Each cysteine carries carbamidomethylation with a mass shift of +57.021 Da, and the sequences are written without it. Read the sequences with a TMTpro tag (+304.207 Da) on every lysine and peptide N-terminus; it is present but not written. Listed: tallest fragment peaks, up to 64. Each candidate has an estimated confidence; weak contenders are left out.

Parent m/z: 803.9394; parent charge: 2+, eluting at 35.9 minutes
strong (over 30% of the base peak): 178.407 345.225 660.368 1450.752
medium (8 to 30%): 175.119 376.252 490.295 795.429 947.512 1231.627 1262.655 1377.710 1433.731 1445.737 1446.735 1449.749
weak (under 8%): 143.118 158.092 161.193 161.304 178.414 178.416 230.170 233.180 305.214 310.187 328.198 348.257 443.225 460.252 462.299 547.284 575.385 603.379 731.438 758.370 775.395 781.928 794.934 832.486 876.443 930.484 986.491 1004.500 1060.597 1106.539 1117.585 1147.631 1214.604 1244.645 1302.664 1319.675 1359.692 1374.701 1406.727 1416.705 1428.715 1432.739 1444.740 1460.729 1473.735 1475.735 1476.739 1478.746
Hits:
- ANLQTDLSDGLR: high
Modified residues: only the fixed ones
Molecular formula: C61[13C]7H116N18[15N]2O24
Theoretical neutral mass: 1605.8647 Da
Precursor error: -0.3 ppm
Matched intensity: 46%
Cleavages seen: 11 of 11
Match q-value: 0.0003
Protein match: Filamin-A (FLNA, P21333)
Protein positions: 65-76
Neutral mass: 1605.864 Da
Order not shown by the fragments: none
Labelled peaks: 158.092 is y1-NH3, 175.119 is y1, 305.214 is intact tag, 328.198 is y3-NH3, 345.225 is y3, 348.257 is a1, 376.252 is b1, 443.225 is y4-NH3, 460.252 is y4, 462.299 is a2, 490.295 is b2, 547.284 is y5, 575.385 is a3, 603.379 is b3, 660.368 is y6, 731.438 is b4, 758.370 is y7-NH3, 775.395 is y7, 794.934 is precursor-H2O++, 795.429 is precursor-NH3++, 832.486 is b5, 876.443 is y8, 930.484 is b6-NH3, 947.512 is b6, 986.491 is y9-H2O, 1004.500 is y9, 1060.597 is b7, 1117.585 is y10, 1147.631 is b8, 1214.604 is y11-NH3, 1231.627 is y11, 1244.645 is b9-H2O, 1262.655 is b9, 1319.675 is b10

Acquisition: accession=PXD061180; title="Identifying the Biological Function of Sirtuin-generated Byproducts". Species sampled: Homo sapiens. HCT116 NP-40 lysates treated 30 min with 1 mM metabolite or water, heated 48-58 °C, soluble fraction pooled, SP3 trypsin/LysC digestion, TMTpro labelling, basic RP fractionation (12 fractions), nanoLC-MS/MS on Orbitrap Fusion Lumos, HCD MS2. Sample conditions: strain: HCT116; material: cell lysate; extract: soluble fraction after 48-58 °C heat gradient; multiplexed treatments: water control, O-acetyl-ADP-ribose, ADP-ribose, nicotinamide, NAD, AMP (1 mM each). Protease for the digest: trypsin. Tandem mass spectra were obtained on Orbitrap Fusion Lumos by means of HCD fragmentation.